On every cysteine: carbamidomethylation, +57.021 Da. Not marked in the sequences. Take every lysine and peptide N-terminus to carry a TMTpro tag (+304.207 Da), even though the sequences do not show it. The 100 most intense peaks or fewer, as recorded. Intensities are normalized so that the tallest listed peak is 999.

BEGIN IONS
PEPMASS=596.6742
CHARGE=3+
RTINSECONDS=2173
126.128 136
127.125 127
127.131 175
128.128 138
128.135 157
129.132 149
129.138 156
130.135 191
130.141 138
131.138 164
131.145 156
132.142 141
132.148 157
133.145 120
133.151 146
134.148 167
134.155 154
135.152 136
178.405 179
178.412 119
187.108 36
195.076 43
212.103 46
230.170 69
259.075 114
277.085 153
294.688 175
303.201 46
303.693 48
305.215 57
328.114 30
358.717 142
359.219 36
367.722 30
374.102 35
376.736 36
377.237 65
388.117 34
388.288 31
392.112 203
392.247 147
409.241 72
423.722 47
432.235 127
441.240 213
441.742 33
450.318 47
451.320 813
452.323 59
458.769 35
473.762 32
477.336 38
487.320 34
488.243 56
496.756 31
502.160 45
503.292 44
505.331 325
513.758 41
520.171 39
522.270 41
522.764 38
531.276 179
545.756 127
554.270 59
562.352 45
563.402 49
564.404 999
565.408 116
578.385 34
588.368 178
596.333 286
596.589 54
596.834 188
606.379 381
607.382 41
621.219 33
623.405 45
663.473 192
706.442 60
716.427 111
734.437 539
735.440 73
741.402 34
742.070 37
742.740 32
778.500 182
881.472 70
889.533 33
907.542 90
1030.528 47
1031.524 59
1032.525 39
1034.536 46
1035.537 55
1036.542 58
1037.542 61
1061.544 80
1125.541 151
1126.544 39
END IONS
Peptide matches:
1. SLTQM(+15.99)EDVLK: 0.99
PTMs: oxidation on M5; Formula: C65[13C]14H136N14[15N]4O25S; Monoisotopic mass: 1786.9996 Da; Mass error: +0.7 ppm; Cleavages seen: 9 of 9; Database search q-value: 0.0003; Species: Homo sapiens; Observed mass: 1787.001 Da; Order taken from the database: none
Peak annotations: 451.32: y1; 564.40: y2; 663.47: y3; 778.50: y4; 907.54: y5; 392.25: b1; 505.33: b2; 606.38: b3; 734.44: b4; 881.47: b5; 1125.54: b7; 889.53: y5-H2O; 1037.54: y6-NH3; 487.32: b2-H2O; 588.37: b3-H2O; 716.43: b4-H2O; 1061.54: b7-CH4SO; 477.34: a2; 578.39: a3; 706.44: a4; 259.08: internal M(+15.99)E-H2O; 277.09: internal M(+15.99)E; 374.10: internal M(+15.99)ED-H2O; 392.11: internal M(+15.99)ED; 520.17: internal QM(+15.99)ED; 305.22: intact tag; 126.13: reporter ion; 127.13: reporter ion; 127.13: reporter ion; 128.13: reporter ion; 128.14: reporter ion; 129.13: reporter ion; 129.14: reporter ion; 130.14: reporter ion; 130.14: reporter ion; 131.14: reporter ion; 131.15: reporter ion; 132.14: reporter ion; 132.15: reporter ion; 133.15: reporter ion; 133.15: reporter ion; 134.15: reporter ion; 134.16: reporter ion; 135.15: reporter ion; 452.32: y1 iso1; 565.41: y2 iso1; 607.38: b3 iso1; 735.44: b4 iso1; 1126.54: b7 iso1

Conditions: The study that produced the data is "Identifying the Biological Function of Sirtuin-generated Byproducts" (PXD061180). Species: Homo sapiens. Sample details: strain: HCT116; material: cell lysate; extract: soluble fraction after 48-58 °C heat gradient; multiplexed treatments: water control, O-acetyl-ADP-ribose, ADP-ribose, nicotinamide, NAD, AMP (1 mM each). The digest was prepared with trypsin. Spectra from Orbitrap Fusion Lumos, fragmentation method HCD.